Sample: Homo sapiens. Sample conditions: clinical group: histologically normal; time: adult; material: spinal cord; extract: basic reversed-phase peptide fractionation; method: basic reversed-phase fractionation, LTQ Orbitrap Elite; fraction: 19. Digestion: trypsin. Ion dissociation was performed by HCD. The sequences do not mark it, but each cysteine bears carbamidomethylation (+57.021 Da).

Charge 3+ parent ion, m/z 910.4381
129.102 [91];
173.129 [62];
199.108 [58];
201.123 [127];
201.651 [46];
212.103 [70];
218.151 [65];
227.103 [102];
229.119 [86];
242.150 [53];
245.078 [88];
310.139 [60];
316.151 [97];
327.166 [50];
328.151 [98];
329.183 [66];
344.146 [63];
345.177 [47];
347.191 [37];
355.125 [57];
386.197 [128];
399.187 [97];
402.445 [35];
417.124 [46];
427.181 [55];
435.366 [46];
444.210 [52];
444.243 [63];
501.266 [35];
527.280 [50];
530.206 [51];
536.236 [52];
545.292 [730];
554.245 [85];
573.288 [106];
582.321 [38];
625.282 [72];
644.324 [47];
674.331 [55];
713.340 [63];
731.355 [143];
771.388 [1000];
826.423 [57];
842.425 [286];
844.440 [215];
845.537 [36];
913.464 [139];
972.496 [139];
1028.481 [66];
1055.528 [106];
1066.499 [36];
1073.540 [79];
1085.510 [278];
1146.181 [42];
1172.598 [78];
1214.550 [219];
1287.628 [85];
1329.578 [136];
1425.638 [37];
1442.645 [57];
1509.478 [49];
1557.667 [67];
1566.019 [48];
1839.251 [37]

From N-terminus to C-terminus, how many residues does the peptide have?
It contains 26 residues.

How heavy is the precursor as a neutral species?
2728.292 Da, which is the difference m/z − 1.00728 multiplied by 3.

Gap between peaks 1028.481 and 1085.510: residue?
The interval measures 57.029 and matches glycine (G), residue mass 57.021.

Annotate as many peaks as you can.
| m/z | ion |
|---|---|
| 218.151 | y2 |
| 347.191 | y3 |
| 545.292 | y5 |
| 674.331 | y6 |
| 771.388 | y7 |
| 386.197 | y7++ |
| 842.425 | y8 |
| 913.464 | y9 |
| 1028.481 | y10 |
| 1085.510 | y11 |
| 1214.550 | y12 |
| 1329.578 | y13 |
| 1442.645 | y14 |
| 345.177 | b3 |
| 444.243 | b4 |
| 573.288 | b5 |
| 731.355 | b7 |
| 844.440 | b8 |
| 972.496 | b9 |
| 1073.540 | b10 |
| 1287.628 | b12 |
| 644.324 | b12++ |
| 129.102 | y1-H2O |
| 201.123 | y2-NH3 |
| 329.183 | y3-H2O |
| 527.280 | y5-H2O |
| 1425.638 | y14-NH3 |
| 199.108 | b2-NH3 |
| 327.166 | b3-H2O |
| 328.151 | b3-NH3 |
| 713.340 | b7-H2O |
| 826.423 | b8-H2O |
| 1055.528 | b10-H2O |
| 227.103 | int PE |
| 229.119 | int EV |
| 242.150 | int LQ |
| 245.078 | int N[+0.9840]E |
| 316.151 | int VES |
| 344.146 | int DLN[+0.9840] |
| 399.187 | int PTEA |
| 417.124 | int N[+0.9840]EGD |
| 444.210 | int QTVD |
| 554.245 | int PEPTE |
| 625.282 | int PEPTEA |

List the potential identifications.
SKEVESALQTVDLN[+0.9840]EGDAAPEPTEAK
Assignment confidence: 99%
Also possible: none close

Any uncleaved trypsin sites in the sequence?
The missed-cleavage count is 1, with no cut after K2.

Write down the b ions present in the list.
b3, b4, b5, b7, b8, b9, b10 and b12.